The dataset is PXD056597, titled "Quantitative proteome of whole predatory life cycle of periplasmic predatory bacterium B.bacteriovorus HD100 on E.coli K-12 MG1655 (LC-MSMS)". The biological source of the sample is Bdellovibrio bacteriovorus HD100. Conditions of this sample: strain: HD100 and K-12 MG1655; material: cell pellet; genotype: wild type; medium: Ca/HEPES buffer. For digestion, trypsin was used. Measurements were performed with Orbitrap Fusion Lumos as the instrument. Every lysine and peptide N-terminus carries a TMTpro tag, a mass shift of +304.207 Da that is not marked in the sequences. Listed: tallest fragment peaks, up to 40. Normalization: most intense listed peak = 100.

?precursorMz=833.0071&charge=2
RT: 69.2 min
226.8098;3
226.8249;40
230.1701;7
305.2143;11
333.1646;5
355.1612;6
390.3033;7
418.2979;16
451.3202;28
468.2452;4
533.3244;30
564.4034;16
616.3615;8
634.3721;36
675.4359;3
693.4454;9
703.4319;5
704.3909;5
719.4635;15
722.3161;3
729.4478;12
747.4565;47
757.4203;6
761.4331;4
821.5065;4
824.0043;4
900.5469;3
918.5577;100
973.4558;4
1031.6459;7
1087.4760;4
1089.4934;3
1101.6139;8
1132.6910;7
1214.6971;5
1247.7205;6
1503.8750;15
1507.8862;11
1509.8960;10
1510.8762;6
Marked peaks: [(305.2143, "cleaved tag"), (355.1612, "int PQE"), (390.3033, "a1"), (418.2979, "b1"), (451.3202, "y1"), (468.2452, "int IPQE"), (533.3244, "b2"), (564.4034, "y2"), (616.3615, "b3-18"), (634.3721, "b3"), (675.4359, "y3-18"), (693.4454, "y3"), (719.4635, "a4"), (729.4478, "b4-18"), (747.4565, "b4"), (821.5065, "y4"), (824.0043, "precursor-18^2"), (900.5469, "y5-18"), (918.5577, "y5"), (1031.6459, "y6"), (1101.6139, "b7"), (1132.6910, "y7"), (1214.6971, "b8"), (1247.7205, "y8")]
Peptide call: IDTIPQEIK
Assignment confidence: 99%
Chemical formula: C63[13C]14H131N13[15N]4O22; Theoretical neutral mass: 1664.0006 Da; Backbone bonds with an ion: 8 of 8; From protein: Outer membrane receptor for transport of vitamin B12, E colicins, and bacteriophage BF23 (btuB, Q6MHH3)